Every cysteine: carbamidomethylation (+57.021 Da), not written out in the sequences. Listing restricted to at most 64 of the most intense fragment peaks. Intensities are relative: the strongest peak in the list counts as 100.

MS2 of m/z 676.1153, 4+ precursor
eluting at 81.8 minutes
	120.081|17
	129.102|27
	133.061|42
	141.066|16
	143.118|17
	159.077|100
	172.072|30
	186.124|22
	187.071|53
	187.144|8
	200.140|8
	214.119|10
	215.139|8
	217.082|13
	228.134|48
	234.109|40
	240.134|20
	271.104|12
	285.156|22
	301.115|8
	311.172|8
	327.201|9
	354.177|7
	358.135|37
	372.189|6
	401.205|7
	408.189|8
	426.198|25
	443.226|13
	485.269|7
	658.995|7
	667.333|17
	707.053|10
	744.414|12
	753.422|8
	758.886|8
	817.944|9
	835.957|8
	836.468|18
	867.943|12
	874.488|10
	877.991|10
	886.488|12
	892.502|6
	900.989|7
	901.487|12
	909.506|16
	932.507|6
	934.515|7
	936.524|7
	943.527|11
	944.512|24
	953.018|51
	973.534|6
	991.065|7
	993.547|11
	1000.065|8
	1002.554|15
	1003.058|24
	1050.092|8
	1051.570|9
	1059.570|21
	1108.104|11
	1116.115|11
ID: DANGILNVSAIEKTTNKENKITITN
ID confidence: high
Formula: C114H197N33O42; Calculated mass: 2700.4294 Da; Share of listed intensity explained: 65%; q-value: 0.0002; Measured neutral mass: 2700.432 Da
Interpreted peaks: 133.061 y1 | 159.077 a2 | 172.072 internal-NG | 186.124 internal-NV-CO | 187.071 b2 | 187.144 internal-IT-CO | 200.140 internal-LN-CO | 214.119 internal-NV | 215.139 internal-IT | 217.082 y2-NH3 | 228.134 internal-LN | 234.109 y2 | 285.156 internal-NGI | 301.115 b3 | 327.201 internal-LNV | 354.177 internal-NKE-H2O | 358.135 b4 | 372.189 internal-NKE | 401.205 internal-SAIE | 485.269 internal-ENKI | 744.414 y20 3+ | 900.989 y16-NH3 2+ | 901.487 y16-NH3 2+ iso1 | 909.506 y16 2+ | 932.507 y8 | 944.512 y17-NH3 2+ | 953.018 y17 2+ | 993.547 y18-H2O 2+ | 1002.554 y18 2+ | 1003.058 y18 2+ iso1 | 1059.570 y19 2+ | 1116.115 y20 2+

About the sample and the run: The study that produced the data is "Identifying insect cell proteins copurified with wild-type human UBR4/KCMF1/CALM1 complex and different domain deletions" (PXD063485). Sample from Trichoplusia ni. Conditions of this sample: strain: High Five cells; material: purified recombinant human UBR4/KCMF1/CALM1 complex with copurified insect proteins; extract: HisTrap affinity and size-exclusion purification. The proteins underwent Asp-N digestion. Instrument and fragmentation method: Orbitrap Exploris 480, HCD.